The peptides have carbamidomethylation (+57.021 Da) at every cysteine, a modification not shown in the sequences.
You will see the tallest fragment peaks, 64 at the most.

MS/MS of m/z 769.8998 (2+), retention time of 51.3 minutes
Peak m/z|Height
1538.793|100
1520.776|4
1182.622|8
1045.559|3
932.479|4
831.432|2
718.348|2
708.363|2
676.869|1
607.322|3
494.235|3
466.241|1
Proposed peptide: GEGIHLTLNENSVR, high
Modified residues: none
Formula: C64H107N21O23
Monoisotopic mass: 1537.7849 Da
Bonds covered: 6 of 13
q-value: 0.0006
Observed mass: 1537.785 Da
Ion assignments:
y6	718.348
y7	831.432
y8	932.479
y9	1045.559
y10	1182.622
y12(2+)	676.869
b5	494.235
b6	607.322
b7	708.363
a5	466.241
parent	1538.793

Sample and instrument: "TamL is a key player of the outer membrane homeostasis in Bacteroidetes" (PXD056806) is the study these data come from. Material from Flavobacterium johnsoniae was analysed. Sample conditions: medium: CYE medium. The enzyme used for digestion was trypsin. Instrument: timsTOF Pro.